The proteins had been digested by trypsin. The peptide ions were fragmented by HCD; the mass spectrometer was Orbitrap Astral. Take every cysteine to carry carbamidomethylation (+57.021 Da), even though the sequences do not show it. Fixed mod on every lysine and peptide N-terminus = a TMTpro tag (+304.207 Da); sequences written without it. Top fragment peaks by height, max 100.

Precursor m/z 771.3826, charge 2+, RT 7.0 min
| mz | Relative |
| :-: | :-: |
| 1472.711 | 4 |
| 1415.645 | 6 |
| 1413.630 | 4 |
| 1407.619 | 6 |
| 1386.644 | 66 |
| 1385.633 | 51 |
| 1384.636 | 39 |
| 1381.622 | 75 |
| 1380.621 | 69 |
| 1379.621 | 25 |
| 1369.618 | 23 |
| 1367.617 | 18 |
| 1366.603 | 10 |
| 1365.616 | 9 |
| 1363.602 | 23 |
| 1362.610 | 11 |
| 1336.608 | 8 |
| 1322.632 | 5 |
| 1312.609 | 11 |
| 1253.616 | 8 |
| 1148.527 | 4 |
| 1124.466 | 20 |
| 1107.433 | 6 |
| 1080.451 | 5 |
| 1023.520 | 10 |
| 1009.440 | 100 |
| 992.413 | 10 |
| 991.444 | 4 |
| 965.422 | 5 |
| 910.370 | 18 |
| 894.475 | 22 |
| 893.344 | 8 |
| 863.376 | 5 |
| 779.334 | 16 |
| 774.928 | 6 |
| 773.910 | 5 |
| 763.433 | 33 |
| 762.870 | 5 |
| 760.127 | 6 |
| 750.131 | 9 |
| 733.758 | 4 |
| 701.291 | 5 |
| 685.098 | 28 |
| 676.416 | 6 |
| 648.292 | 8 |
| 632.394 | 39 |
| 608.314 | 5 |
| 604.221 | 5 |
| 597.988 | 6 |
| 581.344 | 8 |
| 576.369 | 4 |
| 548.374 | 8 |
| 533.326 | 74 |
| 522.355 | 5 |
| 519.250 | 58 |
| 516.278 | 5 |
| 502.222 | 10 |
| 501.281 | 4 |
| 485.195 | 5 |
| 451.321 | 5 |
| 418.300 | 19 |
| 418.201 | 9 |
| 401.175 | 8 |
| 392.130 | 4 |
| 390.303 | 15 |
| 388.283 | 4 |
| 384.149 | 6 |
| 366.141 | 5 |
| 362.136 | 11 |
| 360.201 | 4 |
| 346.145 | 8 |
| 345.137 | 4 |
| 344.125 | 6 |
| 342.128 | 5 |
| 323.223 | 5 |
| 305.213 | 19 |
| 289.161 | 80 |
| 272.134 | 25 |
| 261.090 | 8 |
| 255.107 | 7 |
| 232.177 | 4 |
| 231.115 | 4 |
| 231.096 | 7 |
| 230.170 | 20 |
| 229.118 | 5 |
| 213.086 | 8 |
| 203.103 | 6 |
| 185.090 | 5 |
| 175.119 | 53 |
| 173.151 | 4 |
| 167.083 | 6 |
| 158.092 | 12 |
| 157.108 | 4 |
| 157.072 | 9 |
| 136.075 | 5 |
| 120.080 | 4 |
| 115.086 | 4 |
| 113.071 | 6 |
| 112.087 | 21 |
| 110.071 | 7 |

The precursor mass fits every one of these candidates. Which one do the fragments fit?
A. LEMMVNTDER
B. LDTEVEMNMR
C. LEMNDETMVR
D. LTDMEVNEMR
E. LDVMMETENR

Select E (LDVMMETENR).

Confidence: 0.99
Ions assigned:
| m/z | ion |
|---|---|
| 1009.44 | y8 |
| 289.16 | y2 |
| 533.33 | b2 |
| 519.25 | y4 |
| 175.12 | y1 |
| 632.39 | b3 |
| 763.43 | b4 |
| 272.13 | y2-NH3 |
| 894.48 | b5 |
| 112.09 | imm. R-NH3 |
| 1124.47 | y9 |
| 418.30 | b1 |
| 305.21 | tag ion |
| 910.37 | y7 |
| 779.33 | y6 |
| 390.30 | a1 |
| 158.09 | y1-NH3 |
| 362.14 | int(MET) |
| 502.22 | y4-NH3 |
| 992.41 | y8-NH3 |
| 1023.52 | b6 |
| 418.20 | y3 |
| 1253.62 | b8 |
| 213.09 | int(ET-H2O) |
| 261.09 | int(ME) |
| 648.29 | y5 |
| 401.18 | y3-NH3 |
| 893.34 | y7-NH3 |
| 346.15 | int(DVM) |
| 231.10 | int(ET) |
| 203.10 | int(ET-CO) |
| 344.13 | int(MET-H2O) |
| 1107.43 | y9-NH3 |
| 762.87 | p-NH3^2+ |
| 157.11 | y1-H2O |
| 345.14 | int(TEN) |
| 392.13 | int(MME) |
| 991.44 | y8-H2O |
| 231.12 | int(VM) |